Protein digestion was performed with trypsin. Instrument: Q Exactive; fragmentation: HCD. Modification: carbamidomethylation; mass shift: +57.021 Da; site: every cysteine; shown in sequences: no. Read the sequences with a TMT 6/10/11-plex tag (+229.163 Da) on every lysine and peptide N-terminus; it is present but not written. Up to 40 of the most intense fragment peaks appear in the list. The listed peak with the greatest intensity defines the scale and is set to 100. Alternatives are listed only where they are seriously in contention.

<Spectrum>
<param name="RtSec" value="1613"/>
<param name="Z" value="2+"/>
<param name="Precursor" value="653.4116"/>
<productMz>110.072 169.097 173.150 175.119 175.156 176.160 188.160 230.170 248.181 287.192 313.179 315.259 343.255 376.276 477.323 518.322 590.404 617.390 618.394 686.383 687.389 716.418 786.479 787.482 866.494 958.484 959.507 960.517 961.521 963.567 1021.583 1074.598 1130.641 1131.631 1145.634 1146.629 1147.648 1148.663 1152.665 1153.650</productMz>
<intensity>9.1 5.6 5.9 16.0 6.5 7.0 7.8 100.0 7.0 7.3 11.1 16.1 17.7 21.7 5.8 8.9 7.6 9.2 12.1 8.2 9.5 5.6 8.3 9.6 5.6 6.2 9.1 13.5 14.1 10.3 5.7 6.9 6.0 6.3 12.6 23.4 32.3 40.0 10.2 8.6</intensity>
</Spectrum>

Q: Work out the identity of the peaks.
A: intact tag = 230.170, a1 = 315.259, b1 = 343.255, y1 = 376.276, y2 = 477.323, y3 = 590.404, b5 = 716.418, y7 = 963.567

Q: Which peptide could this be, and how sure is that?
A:
#1 LGSQTLTK (secure)

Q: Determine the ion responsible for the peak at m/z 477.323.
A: Peak m/z 477.323 -> y2: the last 2 residues (TK), charge 1+.

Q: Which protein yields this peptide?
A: GTPase IMAP family member 2 (GIMAP2, Q9UG22), residues 52 to 59.

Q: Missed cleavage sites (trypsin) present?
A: No.

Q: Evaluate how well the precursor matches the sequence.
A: Compared with the calculated m/z (653.4107), the error amounts to +1.3 ppm.